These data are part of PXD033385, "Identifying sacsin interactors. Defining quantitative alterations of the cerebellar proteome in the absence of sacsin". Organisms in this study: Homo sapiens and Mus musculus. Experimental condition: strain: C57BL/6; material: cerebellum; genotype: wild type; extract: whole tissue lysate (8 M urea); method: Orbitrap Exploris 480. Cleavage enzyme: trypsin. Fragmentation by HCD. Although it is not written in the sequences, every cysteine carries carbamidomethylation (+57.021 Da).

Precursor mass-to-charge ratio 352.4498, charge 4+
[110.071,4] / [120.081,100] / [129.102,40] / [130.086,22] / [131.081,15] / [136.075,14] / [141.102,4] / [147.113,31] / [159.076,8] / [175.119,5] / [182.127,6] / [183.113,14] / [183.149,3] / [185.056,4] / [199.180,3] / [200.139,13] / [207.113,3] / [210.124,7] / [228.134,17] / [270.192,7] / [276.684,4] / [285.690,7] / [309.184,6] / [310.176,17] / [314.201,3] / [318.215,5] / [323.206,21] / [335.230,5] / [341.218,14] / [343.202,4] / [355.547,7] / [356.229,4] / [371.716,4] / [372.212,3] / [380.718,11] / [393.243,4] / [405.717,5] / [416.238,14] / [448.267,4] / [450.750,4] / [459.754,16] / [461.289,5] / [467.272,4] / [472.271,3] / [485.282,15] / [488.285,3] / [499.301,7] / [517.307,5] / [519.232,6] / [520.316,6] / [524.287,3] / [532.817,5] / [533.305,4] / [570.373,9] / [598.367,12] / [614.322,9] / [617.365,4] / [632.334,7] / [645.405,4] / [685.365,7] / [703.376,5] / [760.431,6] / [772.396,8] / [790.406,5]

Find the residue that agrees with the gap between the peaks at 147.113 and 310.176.
A difference of 163.063 is observed; it matches tyrosine (Y), residue mass 163.063.

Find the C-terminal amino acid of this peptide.
Residue: lysine (K).

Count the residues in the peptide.
Residues: 11.

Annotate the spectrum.
147.113 y1 +K | 310.176 y2 +Y | 520.316 y4 +PI | 617.365 y5 +P | 309.184 y5^2 | 532.817 y8^2 +YRK | 355.547 y8^3 | 393.243 y9^3 +I | 129.102 y1-H2O | 130.086 y1-NH3 | 323.206 int KPP | 448.267 int YRK | 136.075 imm(Y)

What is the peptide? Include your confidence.
DNIYRKPPIYK - 0.95
Probably mixed in: QVLFSADDRVKK (4+), giving 228.134 b2 | 341.218 b3 | 488.285 b4 | 645.405 y5 | 760.431 y6